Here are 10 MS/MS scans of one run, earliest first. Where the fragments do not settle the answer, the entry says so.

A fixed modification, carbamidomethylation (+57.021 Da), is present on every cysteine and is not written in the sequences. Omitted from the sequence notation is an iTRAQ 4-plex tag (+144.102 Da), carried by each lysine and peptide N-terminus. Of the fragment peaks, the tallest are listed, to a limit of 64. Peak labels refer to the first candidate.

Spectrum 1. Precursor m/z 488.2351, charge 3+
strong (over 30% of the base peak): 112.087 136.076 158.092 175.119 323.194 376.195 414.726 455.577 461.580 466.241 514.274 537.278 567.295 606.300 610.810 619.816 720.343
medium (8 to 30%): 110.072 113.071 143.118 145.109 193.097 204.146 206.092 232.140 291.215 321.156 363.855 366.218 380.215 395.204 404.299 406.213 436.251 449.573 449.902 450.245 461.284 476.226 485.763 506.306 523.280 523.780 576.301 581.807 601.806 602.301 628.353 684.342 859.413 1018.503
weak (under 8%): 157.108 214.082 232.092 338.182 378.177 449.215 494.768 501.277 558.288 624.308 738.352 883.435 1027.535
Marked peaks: 175.119 -> y1 | 338.182 -> y2 | 395.204 -> y3 | 466.241 -> y4 | 537.278 -> y5 | 232.140 -> b1 | 376.195 -> b3 | 323.194 -> b5++ | 380.215 -> b6++ | 157.108 -> y1-H2O | 158.092 -> y1-NH3 | 321.156 -> y2-NH3 | 378.177 -> y3-NH3 | 449.215 -> y4-NH3 | 606.300 -> y6-H3PO4 | 720.343 -> y7-H3PO4 | 523.780 -> y10-H3PO4++ | 567.295 -> y11-H3PO4++ | 628.353 -> b5-NH3 | 414.726 -> b7-H3PO4++ | 450.245 -> b8-H3PO4++ | 485.763 -> b9-H3PO4++ | 1027.535 -> b10-H3PO4 | 514.274 -> b10-H3PO4++ | 204.146 -> a1 | 455.577 -> precursor-H3PO4+++ | 112.087 -> imm R-NH3 | 136.076 -> imm Y | 145.109 -> tag ion
Call: SSGLRNS(+79.97)AAGYR
P(correct): 99%

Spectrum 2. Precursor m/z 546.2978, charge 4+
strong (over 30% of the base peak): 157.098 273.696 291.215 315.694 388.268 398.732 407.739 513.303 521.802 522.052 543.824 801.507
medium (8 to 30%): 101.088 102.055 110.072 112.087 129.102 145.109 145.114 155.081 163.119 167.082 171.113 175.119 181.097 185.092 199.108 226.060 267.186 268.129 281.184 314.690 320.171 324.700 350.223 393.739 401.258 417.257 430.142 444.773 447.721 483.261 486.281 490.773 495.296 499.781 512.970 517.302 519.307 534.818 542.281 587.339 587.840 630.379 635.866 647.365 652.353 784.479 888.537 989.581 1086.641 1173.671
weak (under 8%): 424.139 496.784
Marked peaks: 291.215 -> y1 | 801.507 -> y6 | 401.258 -> y6++ | 888.537 -> y7 | 444.773 -> y7++ | 989.581 -> y8 | 495.296 -> y8++ | 1086.641 -> y9 | 543.824 -> y9++ | 1173.671 -> y10 | 587.339 -> y10++ | 635.866 -> y11++ | 281.184 -> b3++ | 784.479 -> y6-NH3 | 534.818 -> y9-H2O++ | 630.379 -> b4-H3PO4 | 315.694 -> b4-H3PO4++ | 407.739 -> b6-H3PO4++ | 447.721 -> b6-H2O++ | 499.781 -> b8-H3PO4++ | 521.802 -> precursor-H3PO4++++ | 155.081 -> int. PG | 157.098 -> int. PS-CO | 167.082 -> int. PS-H2O | 171.113 -> int. PT-CO | 181.097 -> int. PT-H2O | 185.092 -> int. PS | 199.108 -> int. PT | 112.087 -> imm R-NH3 | 145.109 -> tag ion | 522.052 -> precursor-H3PO4++++ M+1 | 587.840 -> y10++ M+1
Call: SGKS(+79.97)PSPSPTSPGSLRK
P(correct): 75%
Alternatives: SGKSPS(+79.97)PSPTSPGSLRK (confidence 20%)

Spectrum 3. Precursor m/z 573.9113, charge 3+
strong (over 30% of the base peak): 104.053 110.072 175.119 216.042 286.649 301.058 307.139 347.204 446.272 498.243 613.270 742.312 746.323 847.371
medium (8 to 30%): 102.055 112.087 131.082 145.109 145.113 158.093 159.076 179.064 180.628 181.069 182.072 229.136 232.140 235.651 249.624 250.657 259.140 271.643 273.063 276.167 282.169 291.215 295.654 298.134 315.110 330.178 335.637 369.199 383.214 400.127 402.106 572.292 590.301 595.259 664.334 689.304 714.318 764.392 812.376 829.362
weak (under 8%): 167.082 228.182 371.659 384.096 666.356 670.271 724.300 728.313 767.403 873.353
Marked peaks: 175.119 -> y1 | 276.167 -> y2 | 347.204 -> y3 | 446.272 -> y4 | 689.304 -> y5 | 746.323 -> y6 | 847.371 -> y7 | 282.169 -> b1 | 383.214 -> b2 | 498.243 -> b3 | 249.624 -> b3++ | 613.270 -> b4 | 307.139 -> b4++ | 742.312 -> b5 | 371.659 -> b5++ | 873.353 -> b6 | 158.093 -> y1-NH3 | 259.140 -> y2-NH3 | 330.178 -> y3-NH3 | 728.313 -> y6-H2O | 829.362 -> y7-H2O | 595.259 -> b4-H2O | 298.134 -> b4-H2O++ | 724.300 -> b5-H2O | 714.318 -> a5 | 131.082 -> int. TG-CO | 159.076 -> int. TG | 273.063 -> int. GY(+79.97)-CO | 301.058 -> int. GY(+79.97) | 384.096 -> int. TGY(+79.97)-H2O | 400.127 -> int. GY(+79.97)V | 402.106 -> int. TGY(+79.97) | 102.055 -> imm E | 104.053 -> imm M | 110.072 -> imm H | 112.087 -> imm R-NH3 | 216.042 -> imm Y(ph) | 145.109 -> tag ion
Call: HTDDEMTGY(+79.97)VATR
P(correct): 98%

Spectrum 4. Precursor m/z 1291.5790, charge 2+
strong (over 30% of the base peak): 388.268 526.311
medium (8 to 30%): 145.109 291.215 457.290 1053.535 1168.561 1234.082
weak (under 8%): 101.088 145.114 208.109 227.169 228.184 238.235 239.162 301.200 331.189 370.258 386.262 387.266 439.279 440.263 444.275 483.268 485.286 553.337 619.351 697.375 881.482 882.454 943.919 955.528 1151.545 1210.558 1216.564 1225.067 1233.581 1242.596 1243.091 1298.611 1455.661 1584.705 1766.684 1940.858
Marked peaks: 291.215 -> y1 | 388.268 -> y2 | 331.189 -> b1 | 444.275 -> b2 | 881.482 -> b6 | 1053.535 -> b8 | 1168.561 -> b9 | 1455.661 -> b12 | 1584.705 -> b13 | 1940.858 -> b17 | 370.258 -> y2-H2O | 457.290 -> y3-H3PO4 | 1151.545 -> b9-NH3 | 553.337 -> a3 | 1242.596 -> precursor-H3PO4++ | 145.109 -> tag ion
Call: WLHSGRGDDASEEGQNGSS(+79.97)PK
P(correct): 95%

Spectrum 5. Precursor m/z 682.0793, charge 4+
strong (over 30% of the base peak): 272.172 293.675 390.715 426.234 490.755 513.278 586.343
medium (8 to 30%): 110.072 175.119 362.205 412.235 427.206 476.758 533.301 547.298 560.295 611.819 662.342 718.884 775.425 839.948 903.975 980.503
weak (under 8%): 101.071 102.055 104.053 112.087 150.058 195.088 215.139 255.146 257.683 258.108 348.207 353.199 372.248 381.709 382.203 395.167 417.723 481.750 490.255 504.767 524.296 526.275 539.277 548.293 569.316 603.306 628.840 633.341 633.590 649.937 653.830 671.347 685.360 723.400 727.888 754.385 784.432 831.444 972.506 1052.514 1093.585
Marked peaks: 175.119 -> y1 | 272.172 -> y2 | 372.248 -> b2 | 586.343 -> b4 | 293.675 -> b4++ | 723.400 -> b5 | 362.205 -> b5++ | 390.715 -> b6++ | 426.234 -> b7++ | 980.503 -> b8 | 490.755 -> b8++ | 1093.585 -> b9 | 547.298 -> b9++ | 255.146 -> y2-NH3 | 412.235 -> y4-H3PO4 | 685.360 -> y7-H3PO4 | 513.278 -> y10-H3PO4++ | 569.316 -> b4-NH3 | 353.199 -> b5-H2O++ | 381.709 -> b6-H2O++ | 382.203 -> b6-NH3++ | 417.723 -> b7-NH3++ | 481.750 -> b8-H2O++ | 195.088 -> int. HG | 215.139 -> int. IT | 258.108 -> int. GAE | 395.167 -> int. HGAE | 101.071 -> imm Q | 102.055 -> imm E | 110.072 -> imm H | 112.087 -> imm R-NH3
Call: ARVDHGAEIITQS(+79.97)PSRSSVAS(+79.97)PR
P(correct): 85%
Alternatives: ARVDHGAEIIT(+79.97)QSPSRSSVAS(+79.97)PR (confidence 10%)

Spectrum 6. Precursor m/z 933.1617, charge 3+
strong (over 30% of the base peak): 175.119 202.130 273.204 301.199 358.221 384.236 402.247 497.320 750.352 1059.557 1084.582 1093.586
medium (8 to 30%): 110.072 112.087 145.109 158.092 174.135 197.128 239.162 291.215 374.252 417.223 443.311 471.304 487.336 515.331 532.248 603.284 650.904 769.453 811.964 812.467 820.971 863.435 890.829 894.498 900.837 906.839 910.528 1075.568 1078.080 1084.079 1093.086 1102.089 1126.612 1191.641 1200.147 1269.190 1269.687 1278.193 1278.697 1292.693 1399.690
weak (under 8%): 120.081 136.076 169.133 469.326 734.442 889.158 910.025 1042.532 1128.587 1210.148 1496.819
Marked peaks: 175.119 -> y1 | 532.248 -> y5 | 603.284 -> y6 | 750.352 -> y7 | 863.435 -> y8 | 1059.557 -> y10 | 202.130 -> b1 | 301.199 -> b2 | 402.247 -> b3 | 515.331 -> b4 | 650.904 -> b9++ | 158.092 -> y1-NH3 | 1042.532 -> y10-NH3 | 1128.587 -> y11-H3PO4 | 1399.690 -> y14-H3PO4 | 1093.086 -> y19-H3PO4++ | 1200.147 -> y21-H3PO4++ | 384.236 -> b3-H2O | 497.320 -> b4-H2O | 820.971 -> b13-H3PO4++ | 174.135 -> a1 | 273.204 -> a2 | 374.252 -> a3 | 487.336 -> a4 | 169.133 -> int. PV-CO | 197.128 -> int. PV | 417.223 -> int. PYR | 112.087 -> imm R-NH3 | 120.081 -> imm F | 136.076 -> imm Y | 145.109 -> tag ion | 1093.586 -> y19-H3PO4++ M+1
Call: GVTIPYRPKPSSS(+79.97)PVIFAGGQDR
P(correct): 90%

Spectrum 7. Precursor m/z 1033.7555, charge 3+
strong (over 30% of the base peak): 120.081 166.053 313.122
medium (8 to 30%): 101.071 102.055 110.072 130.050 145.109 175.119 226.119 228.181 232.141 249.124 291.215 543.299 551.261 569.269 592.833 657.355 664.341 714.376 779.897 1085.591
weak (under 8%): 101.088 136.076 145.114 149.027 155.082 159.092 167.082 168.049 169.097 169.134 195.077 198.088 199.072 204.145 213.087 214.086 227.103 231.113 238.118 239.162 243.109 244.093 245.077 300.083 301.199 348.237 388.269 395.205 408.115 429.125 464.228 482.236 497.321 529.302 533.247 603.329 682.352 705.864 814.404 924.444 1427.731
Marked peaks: 166.053 -> y1 | 313.122 -> y2 | 232.141 -> b1 | 395.205 -> b2 | 482.236 -> b3 | 569.269 -> b4 | 682.352 -> b5 | 1085.591 -> b7 | 543.299 -> b7++ | 592.833 -> b8++ | 657.355 -> b9++ | 714.376 -> b10++ | 779.897 -> b11++ | 249.124 -> y2-CH4SO | 464.228 -> b3-H2O | 551.261 -> b4-H2O | 664.341 -> b5-H2O | 705.864 -> b10-NH3++ | 814.404 -> b12-H3PO4++ | 204.145 -> a1 | 243.109 -> int. NQ | 244.093 -> int. EN | 245.077 -> int. DE | 101.071 -> imm Q | 102.055 -> imm E | 120.081 -> imm F | 136.076 -> imm Y | 145.109 -> tag ion
Call: SYSSLMKVENMS(+79.97)SNQDGNDSDEFM(+15.99)
P(correct): 55%
Alternatives: SYSSLMKVENMSSNQDGNDS(+79.97)DEFM(+15.99) (confidence 35%); SYSSLMKVENMSS(+79.97)NQDGNDSDEFM(+15.99) (confidence 10%)

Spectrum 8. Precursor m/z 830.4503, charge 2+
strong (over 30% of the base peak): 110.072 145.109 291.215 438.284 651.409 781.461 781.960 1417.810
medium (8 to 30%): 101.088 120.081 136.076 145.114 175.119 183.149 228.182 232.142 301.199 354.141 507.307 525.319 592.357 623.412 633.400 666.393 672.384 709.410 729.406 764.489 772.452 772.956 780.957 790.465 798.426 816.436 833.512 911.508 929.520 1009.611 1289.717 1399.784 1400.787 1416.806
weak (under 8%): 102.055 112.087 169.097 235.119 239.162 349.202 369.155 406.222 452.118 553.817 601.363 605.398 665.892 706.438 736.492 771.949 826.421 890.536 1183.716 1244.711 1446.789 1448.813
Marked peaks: 291.215 -> y1 | 438.284 -> y2 | 525.319 -> y3 | 672.384 -> y4 | 729.406 -> y5 | 232.142 -> b1 | 651.409 -> b3 | 764.489 -> b4 | 507.307 -> y3-H2O | 798.426 -> y6-H3PO4 | 911.508 -> y7-H3PO4 | 1183.716 -> y8-H3PO4 | 592.357 -> y8-H3PO4++ | 665.892 -> y9-H3PO4++ | 633.400 -> b3-H2O | 833.512 -> b5-H3PO4 | 890.536 -> b6-H3PO4 | 623.412 -> a3 | 736.492 -> a4 | 781.461 -> precursor-H3PO4++ | 120.081 -> imm F | 145.109 -> tag ion | 666.393 -> y9-H3PO4++ M+1 | 781.960 -> precursor-H3PO4++ M+1
Call: SFKLS(+79.97)GFSFK
P(correct): 99%

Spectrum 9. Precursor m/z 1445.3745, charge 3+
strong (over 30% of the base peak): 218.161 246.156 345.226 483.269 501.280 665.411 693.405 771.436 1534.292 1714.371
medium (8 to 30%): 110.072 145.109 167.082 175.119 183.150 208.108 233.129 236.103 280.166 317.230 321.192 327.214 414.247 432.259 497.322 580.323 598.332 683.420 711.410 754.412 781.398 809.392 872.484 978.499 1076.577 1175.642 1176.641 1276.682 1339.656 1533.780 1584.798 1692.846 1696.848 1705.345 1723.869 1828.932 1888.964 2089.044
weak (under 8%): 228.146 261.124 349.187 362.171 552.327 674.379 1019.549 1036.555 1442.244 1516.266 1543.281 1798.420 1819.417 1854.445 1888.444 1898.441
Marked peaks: 175.119 -> y1 | 674.379 -> y6 | 771.436 -> y7 | 872.484 -> y8 | 1019.549 -> y9 | 1076.577 -> y10 | 1175.642 -> y11 | 1276.682 -> y12 | 2089.044 -> y20 | 246.156 -> b1 | 345.226 -> b2 | 432.259 -> b3 | 809.392 -> b6 | 280.166 -> y5-H2O++ | 754.412 -> y7-NH3 | 1442.244 -> y28-NH3++ | 1533.780 -> y30-H2O++ | 1534.292 -> y30-NH3++ | 1714.371 -> y33-H3PO4++ | 1819.417 -> y35-H3PO4++ | 327.214 -> b2-H2O | 414.247 -> b3-H2O | 501.280 -> b4-H3PO4 | 598.332 -> b5-H3PO4 | 711.410 -> b6-H3PO4 | 218.161 -> a1 | 317.230 -> a2 | 781.398 -> a6 | 233.129 -> int. PY-CO | 261.124 -> int. PY | 110.072 -> imm H | 145.109 -> tag ion | 1176.641 -> y11 M+1
Call: TVSS(+79.97)PIPYT(+79.97)PSPSSSRPISPGLSYASHTVGFTPPTSLTR
P(correct): 75%
Alternatives: TVSS(+79.97)PIPY(+79.97)TPSPSSSRPISPGLSYASHTVGFTPPTSLTR (confidence 10%)

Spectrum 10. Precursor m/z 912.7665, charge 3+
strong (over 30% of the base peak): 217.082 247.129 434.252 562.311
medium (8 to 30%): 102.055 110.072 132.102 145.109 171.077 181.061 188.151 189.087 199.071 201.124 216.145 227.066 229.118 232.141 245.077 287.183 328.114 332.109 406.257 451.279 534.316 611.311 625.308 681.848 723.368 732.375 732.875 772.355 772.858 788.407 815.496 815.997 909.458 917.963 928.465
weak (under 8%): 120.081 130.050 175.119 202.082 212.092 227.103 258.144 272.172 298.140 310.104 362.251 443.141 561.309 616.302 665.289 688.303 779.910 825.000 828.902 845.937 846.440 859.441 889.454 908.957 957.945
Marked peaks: 132.102 -> y1 | 247.129 -> y2 | 216.145 -> b1 | 287.183 -> b2 | 434.252 -> b3 | 562.311 -> b4 | 788.407 -> b6 | 859.441 -> b7 | 229.118 -> y2-H2O | 928.465 -> b8-H3PO4 | 625.308 -> b11-H3PO4++ | 665.289 -> b11-H2O++ | 681.848 -> b12-H3PO4++ | 732.375 -> b13-H3PO4++ | 772.355 -> b13-H2O++ | 828.902 -> b14-H2O++ | 845.937 -> b15-H3PO4++ | 889.454 -> b16-H3PO4++ | 917.963 -> b17-H3PO4++ | 957.945 -> b17-H2O++ | 188.151 -> a1 | 406.257 -> a3 | 534.316 -> a4 | 189.087 -> int. ES-CO | 199.071 -> int. ES-H2O | 202.082 -> int. NS | 217.082 -> int. ES | 227.066 -> int. ED-H2O | 227.103 -> int. PE | 245.077 -> int. ED | 258.144 -> int. SGL | 298.140 -> int. PEA | 332.109 -> int. SED | 102.055 -> imm E | 110.072 -> imm H | 120.081 -> imm F | 145.109 -> tag ion | 732.875 -> b13-H3PO4++ M+1 | 772.858 -> b13-H2O++ M+1 | 846.440 -> b15-H3PO4++ M+1
Call: AAFQPEAS(+79.97)PSHLTLNSGLVESEDL
P(correct): 90%
Alternatives: AAFQPEASPS(+79.97)HLTLNSGLVESEDL (confidence 10%)

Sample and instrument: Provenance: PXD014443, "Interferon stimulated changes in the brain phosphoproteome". Sample organism: Mus musculus. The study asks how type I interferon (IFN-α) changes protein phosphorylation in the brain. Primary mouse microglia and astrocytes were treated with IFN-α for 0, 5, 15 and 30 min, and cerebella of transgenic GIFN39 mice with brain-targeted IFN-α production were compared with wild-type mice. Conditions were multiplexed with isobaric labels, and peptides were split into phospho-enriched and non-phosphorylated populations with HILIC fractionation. Experimental condition: material: primary astrocytes; extract: singly phosphorylated peptides; fraction: 2. The proteins were cleaved with trypsin. The instrument in this experiment was Q Exactive.